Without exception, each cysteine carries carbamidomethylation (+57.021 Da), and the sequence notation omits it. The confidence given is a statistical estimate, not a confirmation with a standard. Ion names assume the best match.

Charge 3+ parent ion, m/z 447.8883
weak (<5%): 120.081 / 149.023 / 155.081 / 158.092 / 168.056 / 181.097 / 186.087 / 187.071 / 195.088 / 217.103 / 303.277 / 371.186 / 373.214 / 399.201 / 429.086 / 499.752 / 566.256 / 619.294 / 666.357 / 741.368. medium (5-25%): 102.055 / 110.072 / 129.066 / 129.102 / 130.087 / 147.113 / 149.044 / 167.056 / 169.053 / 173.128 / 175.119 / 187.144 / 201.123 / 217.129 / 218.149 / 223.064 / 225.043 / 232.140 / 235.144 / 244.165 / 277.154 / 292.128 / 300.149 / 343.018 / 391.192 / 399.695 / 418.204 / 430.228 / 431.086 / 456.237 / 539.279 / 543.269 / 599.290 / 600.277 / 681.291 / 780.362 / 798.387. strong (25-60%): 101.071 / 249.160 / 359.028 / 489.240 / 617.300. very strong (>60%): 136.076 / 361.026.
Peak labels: 175.119: y1; 391.192: y3; 741.368: y7; 371.186: y7++; 798.387: y8; 399.695: y8++; 456.237: y9++; 499.752: y10++; 543.269: y11++; 129.066: b2; 158.092: y1-NH3; 780.362: y8-H2O; 101.071: a2; 102.055: Imm-E; 110.072: Imm-H
Top hit: AGQSSLGGGHVSER
P(correct): 99%
Could also be: nothing close
PTMs: none
Molecular formula: C53H88N20O21
Error: -0.2 ppm
Intensity explained: 17%
Backbone bonds with an ion: 8 of 13
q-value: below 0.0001
Residues the ladder does not order: A1-G2, G8-V11, S12-E13

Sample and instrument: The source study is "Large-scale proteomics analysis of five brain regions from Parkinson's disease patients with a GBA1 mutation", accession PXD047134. The sample derives from Homo sapiens. The proteins had been digested by trypsin. These are HCD spectra acquired on Q Exactive HF.